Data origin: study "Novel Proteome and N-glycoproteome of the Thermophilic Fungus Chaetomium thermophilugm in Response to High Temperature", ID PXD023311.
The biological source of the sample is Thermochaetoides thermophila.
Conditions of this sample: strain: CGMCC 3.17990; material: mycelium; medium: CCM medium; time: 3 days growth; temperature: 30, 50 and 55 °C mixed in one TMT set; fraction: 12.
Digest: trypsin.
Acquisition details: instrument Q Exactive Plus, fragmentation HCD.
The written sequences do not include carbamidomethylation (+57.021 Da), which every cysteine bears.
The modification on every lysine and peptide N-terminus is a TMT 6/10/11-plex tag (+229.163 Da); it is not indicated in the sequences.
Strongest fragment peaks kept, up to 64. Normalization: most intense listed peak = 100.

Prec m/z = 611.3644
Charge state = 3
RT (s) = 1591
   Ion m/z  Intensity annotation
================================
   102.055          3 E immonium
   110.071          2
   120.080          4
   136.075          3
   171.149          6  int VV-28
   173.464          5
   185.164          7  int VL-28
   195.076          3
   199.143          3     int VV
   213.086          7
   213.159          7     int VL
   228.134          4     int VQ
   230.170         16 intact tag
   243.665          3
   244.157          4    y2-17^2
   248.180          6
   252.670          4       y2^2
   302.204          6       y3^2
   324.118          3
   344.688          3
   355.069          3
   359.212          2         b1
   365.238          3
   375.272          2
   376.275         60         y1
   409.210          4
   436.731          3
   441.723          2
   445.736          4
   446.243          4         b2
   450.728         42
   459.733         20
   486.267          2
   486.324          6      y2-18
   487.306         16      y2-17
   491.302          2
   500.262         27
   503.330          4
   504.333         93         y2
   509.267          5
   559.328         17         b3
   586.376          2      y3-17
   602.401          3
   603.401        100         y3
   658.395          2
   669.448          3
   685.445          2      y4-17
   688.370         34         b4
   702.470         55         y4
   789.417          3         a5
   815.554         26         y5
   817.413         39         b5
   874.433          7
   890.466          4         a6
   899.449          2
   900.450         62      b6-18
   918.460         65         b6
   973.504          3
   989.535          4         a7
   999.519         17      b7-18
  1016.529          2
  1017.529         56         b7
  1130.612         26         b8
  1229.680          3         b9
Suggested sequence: ESLEETVLVVQK (confidence 99%)
PTMs: only the fixed ones; Formula: C76[13C]8H144N16[15N]2O26; Matched intensity: 80%; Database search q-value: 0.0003; Source protein: IMP-specific 5'-nucleotidase 1 (CTHT_0011740, G0S0Z1); Residues the ladder does not order: none